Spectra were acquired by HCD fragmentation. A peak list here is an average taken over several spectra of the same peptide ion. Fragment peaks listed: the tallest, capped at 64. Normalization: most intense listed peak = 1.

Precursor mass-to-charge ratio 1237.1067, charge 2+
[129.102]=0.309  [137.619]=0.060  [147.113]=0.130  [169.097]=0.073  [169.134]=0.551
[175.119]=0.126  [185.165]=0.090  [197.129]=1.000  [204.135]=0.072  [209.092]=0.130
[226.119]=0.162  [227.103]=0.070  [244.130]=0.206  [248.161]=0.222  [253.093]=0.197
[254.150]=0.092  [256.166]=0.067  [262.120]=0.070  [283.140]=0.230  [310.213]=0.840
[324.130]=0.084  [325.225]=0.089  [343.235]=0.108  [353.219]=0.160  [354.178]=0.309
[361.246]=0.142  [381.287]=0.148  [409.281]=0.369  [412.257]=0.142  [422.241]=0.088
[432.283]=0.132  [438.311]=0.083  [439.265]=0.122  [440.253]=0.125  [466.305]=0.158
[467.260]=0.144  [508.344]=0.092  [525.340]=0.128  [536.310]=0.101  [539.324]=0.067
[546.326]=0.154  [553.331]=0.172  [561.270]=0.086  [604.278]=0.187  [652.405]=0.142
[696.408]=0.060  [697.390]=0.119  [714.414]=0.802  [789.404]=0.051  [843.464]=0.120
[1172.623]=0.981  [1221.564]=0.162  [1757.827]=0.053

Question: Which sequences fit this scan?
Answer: DKPVIVVDGSGM[Oxidation]QC[Carbamidomethyl]QEPANALTK (firm, 99%)

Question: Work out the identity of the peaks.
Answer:
147.113  y1
248.161  y2
361.246  y3
432.283  y4
546.326  y5
714.414  y7
843.464  y8
244.130  b2
440.253  b4
553.331  b5
652.405  b6
129.102  y1-18
343.235  y3-18
696.408  y7-18
697.390  y7-17
1757.827  y17-64
226.119  b2-18
227.103  b2-17
422.241  b4-18
536.310  b5-17
412.257  a4
525.340  a5
283.140  int. PAN
310.213  int. PVI
325.225  int. KPV
354.178  int. PANA
409.281  int. PVIV
438.311  int. KPVI
467.260  int. PANAL
508.344  int. PVIVV

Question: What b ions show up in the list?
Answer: b2, b4, b5 and b6.

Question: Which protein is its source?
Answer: Uncharacterized protein YibN (yibN, P0AG27), residues 94 to 116.

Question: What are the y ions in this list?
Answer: y1, y2, y3, y4, y5, y7 and y8.